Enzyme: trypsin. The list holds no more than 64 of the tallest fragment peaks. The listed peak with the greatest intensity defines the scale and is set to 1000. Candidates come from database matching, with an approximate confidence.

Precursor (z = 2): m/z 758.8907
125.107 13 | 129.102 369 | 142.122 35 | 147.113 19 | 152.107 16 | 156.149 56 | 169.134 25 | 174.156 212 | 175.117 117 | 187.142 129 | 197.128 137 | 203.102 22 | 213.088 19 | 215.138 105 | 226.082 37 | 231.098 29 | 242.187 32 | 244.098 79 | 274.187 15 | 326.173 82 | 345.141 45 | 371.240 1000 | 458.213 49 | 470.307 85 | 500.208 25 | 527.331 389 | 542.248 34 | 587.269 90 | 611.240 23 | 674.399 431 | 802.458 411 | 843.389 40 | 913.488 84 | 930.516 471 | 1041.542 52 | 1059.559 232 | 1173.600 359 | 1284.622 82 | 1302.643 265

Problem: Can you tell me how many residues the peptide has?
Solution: 13 amino acid residues.

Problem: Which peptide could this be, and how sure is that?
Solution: LTENEQQFGVPVR
P(correct): 0.99

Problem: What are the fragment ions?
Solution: y3 at 371.240, y8 at 930.516, y6 at 674.399, y7 at 802.458, y5 at 527.331, y10 at 1173.600, y11 at 1302.643, y9 at 1059.559, b2-H2O at 197.128, a2 at 187.142, y1 at 175.117, b2 at 215.138, b5 at 587.269, y4 at 470.307, y8-NH3 at 913.488, y11-H2O at 1284.622, b3-H2O at 326.173, y9-H2O at 1041.542, internal TEN at 345.141, b7 at 843.389, internal TE at 231.098, internal NEQQ at 500.208, internal TE-CO at 203.102, internal TE-H2O at 213.088, y2 at 274.187